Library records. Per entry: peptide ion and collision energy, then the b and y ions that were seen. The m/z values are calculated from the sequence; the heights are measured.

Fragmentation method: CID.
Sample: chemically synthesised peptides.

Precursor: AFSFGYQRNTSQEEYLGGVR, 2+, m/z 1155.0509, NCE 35
388.230	7	y4
501.314	10	y5
510.235	5	b5
619.804	2	y11(2+)
630.294	2	b11(2+)
664.378	49	y6
673.298	3	b6
754.876	3	y13(2+)
758.844	2	b13(2+)
793.420	44	y7
801.357	3	b7
818.906	7	y14(2+)
823.366	7	b14(2+)
900.437	8	y15(2+)
904.897	7	b15(2+)
922.463	21	y8
928.948	20	y16(2+)
957.458	16	b8
961.439	5	b16(2+)
989.950	5	b17(2+)
1002.482	5	y17(2+)
1018.461	5	b18(2+)
1045.998	18	y18(2+)
1050.521	13	y9
1067.995	2	b19(2+)
1071.501	11	b9
1119.532	21	y19(2+)
1137.553	100	y10
1172.548	7	b10
1238.601	28	y11
1259.580	5	b11
1352.644	39	y12
1387.639	13	b12
1516.682	38	b13
1645.724	38	b14
1808.787	13	b15
1921.871	8	b16
1978.893	5	b17

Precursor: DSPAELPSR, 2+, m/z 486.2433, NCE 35
175.119	3	y1
203.066	1	b2
236.648	3	y4(2+)
300.119	1	b3
336.687	2	y6(2+)
359.204	18	y3
371.156	11	b4
385.214	100	y7(2+)
428.730	2	y8(2+)
472.288	26	y4
500.199	6	b5
601.330	5	y5
613.283	6	b6
672.367	7	y6
710.336	4	b7
769.420	4	y7

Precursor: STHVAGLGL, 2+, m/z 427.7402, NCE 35
132.102	10	y1
189.123	55	y2
302.207	4	y3
326.146	6	b3
359.229	9	y4
362.193	10	b8(2+)
496.251	16	b5
529.334	2	y6
553.273	7	b6
666.393	100	y7
723.378	46	b8

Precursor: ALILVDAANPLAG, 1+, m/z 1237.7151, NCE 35
411.297	2	b4
510.365	3	b5
613.330	1	y7
696.429	8	b7
728.357	6	y8
767.466	23	b8
881.509	46	b9
940.510	3	y10
978.562	8	b10
1091.646	25	b11
1162.683	100	b12
1166.678	3	y12

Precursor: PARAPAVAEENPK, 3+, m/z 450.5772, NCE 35
169.097	1	b2
244.166	7	y2
247.148	3	b5(2+)
282.666	24	b6(2+)
308.650	1	y5(2+)
325.198	1	b3
332.200	57	b7(2+)
344.169	31	y6(2+)
358.208	7	y3
367.719	31	b8(2+)
393.703	12	y7(2+)
396.235	6	b4
429.222	3	y8(2+)
432.240	24	b9(2+)
487.251	37	y4
496.762	5	b10(2+)
553.783	4	b11(2+)
564.325	75	b6
591.317	7	y11(2+)
602.309	3	b12(2+)
616.294	59	y5
626.836	14	y12(2+)
663.394	49	b7
687.331	100	y6
734.431	6	b8
786.399	7	y7

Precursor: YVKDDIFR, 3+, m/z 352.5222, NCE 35
161.597	2	y2(2+)
175.119	3	y1
218.139	4	y3(2+)
253.634	2	b4(2+)
263.139	12	b2
311.148	17	b5(2+)
322.187	100	y2
367.690	9	b6(2+)
397.214	54	y6(2+)
435.271	8	y3
446.748	60	y7(2+)
506.261	1	b4
550.298	2	y4
621.288	19	b5
665.325	4	y5

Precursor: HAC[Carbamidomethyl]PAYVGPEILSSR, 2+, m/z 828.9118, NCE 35
349.183	2	y3
369.134	9	b3
462.267	3	y4
537.224	3	b5
575.351	4	y5
644.848	7	y12(2+)
654.824	1	b12(2+)
700.287	11	b6
724.864	35	y13(2+)
760.382	2	y14(2+)
799.356	19	b7
801.446	12	y7
856.377	5	b8
858.468	44	y8
957.536	26	y9
1082.472	3	b10
1120.600	15	y10
1191.637	4	y11
1195.556	7	b11
1288.690	100	y12
1308.641	3	b12
1448.720	38	y13
1482.705	1	b14
1519.757	4	y14

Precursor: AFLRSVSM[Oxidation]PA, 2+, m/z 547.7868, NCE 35
187.108	29	y2
219.113	2	b2
334.143	5	y3
421.175	8	y4
438.734	4	y8(2+)
454.737	7	b8(2+)
488.298	5	b4
503.263	14	b9(2+)
512.268	4	y9(2+)
520.244	8	y5
607.276	4	y6
674.398	14	b6
761.430	8	b7
763.377	4	y7
876.461	5	y8
908.466	100	b8

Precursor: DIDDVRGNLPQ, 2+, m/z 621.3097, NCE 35
229.118	2	b2
244.129	57	y2
357.213	9	y3
459.172	2	b4
499.749	2	b9(2+)
507.254	4	y9(2+)
528.278	4	y5
548.275	7	b10(2+)
558.241	4	b5
684.379	8	y6
714.342	8	b6
783.447	3	y7
885.406	12	b8
898.474	3	y8
998.490	100	b9
1013.501	7	y9
1095.543	2	b10

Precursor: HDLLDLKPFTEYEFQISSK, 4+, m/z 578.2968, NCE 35
234.145	7	y2
279.161	5	b7(3+)
321.177	15	y3
355.198	15	y6(2+)
418.237	7	b7(2+)
419.719	6	y7(2+)
434.261	19	y4
437.231	2	b11(3+)
479.261	3	b4
491.586	19	b12(3+)
501.251	29	y8(2+)
534.600	33	b13(3+)
535.272	8	y13(3+)
540.298	5	b9(2+)
562.320	17	y5
583.622	5	b14(3+)
590.822	5	b10(2+)
594.288	5	b5
626.309	11	b15(3+)
655.343	100	b11(2+)
664.003	39	b16(3+)
689.830	1	y11(2+)
693.014	45	b17(3+)
707.372	14	b6
709.388	40	y6
722.025	3	b18(3+)
736.875	43	b12(2+)
738.356	8	y12(2+)
801.396	75	b13(2+)
802.404	20	y13(2+)
838.430	11	y7
874.930	6	b14(2+)
938.959	19	b15(2+)
1001.494	4	y8